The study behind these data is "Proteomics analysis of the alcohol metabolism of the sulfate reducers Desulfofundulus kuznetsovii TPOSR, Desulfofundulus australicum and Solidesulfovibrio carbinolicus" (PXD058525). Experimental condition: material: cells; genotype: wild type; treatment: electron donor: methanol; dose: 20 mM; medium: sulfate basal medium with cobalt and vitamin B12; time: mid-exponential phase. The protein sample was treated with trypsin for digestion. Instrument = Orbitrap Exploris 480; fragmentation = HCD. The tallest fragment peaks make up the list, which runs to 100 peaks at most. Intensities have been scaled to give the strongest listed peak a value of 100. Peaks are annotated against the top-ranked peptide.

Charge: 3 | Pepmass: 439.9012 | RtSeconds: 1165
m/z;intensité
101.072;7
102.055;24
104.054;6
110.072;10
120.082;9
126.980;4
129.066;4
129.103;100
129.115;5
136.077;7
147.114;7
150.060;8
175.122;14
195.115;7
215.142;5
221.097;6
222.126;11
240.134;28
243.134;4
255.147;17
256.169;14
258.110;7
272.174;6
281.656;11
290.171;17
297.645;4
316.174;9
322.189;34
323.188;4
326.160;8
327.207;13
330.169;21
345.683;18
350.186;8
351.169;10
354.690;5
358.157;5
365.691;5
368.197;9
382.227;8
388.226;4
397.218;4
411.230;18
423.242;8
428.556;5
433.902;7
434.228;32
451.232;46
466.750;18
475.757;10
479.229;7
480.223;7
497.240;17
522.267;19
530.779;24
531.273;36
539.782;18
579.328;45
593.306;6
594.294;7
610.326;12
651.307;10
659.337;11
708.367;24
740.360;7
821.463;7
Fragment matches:
- 101.072: imm Q
- 102.055: imm E
- 120.082: imm F
- 129.115: imm R
- 175.122: y1
- 215.142: internal EL-CO
- 222.126: b2-H2O
- 240.134: b2
- 243.134: internal EL
- 258.110: internal QE
- 281.656: y4-NH3(2+)
- 290.171: y4(2+)
- 322.189: y2
- 345.683: y5-H2O(2+)
- 350.186: b3-H2O
- 351.169: b3-NH3
- 354.690: y5(2+)
- 368.197: b3
- 411.230: y6(2+)
- 433.902: prec-H2O(3+)
- 434.228: b7(2+)
- 451.232: y3
- 466.750: y7-H2O(2+)
- 475.757: y7(2+)
- 479.229: b4-H2O
- 497.240: b4
- 530.779: y8-H2O(2+)
- 531.273: y8-NH3(2+)
- 539.782: y8(2+)
- 579.328: y4
- 593.306: b5-NH3
- 610.326: b5
- 708.367: y5
- 821.463: y6
Likeliest peptide: [-17.0265]-QKQELEKEFR, 99%
PTMs: cyclisation to pyroglutamate on the N-terminus
Formula: C58H92N16O19
Calculated monoisotopic mass: 1316.6725 Da
Error: +7.1 ppm
Matched intensity: 61%
Bond coverage: 8 of 9
Protein match: Ribonuclease Y (rny, A0A4P6HP30)
Residues: 68-77
Observed mass: 1316.682 Da
Residues whose order the peaks leave open: Q1-K2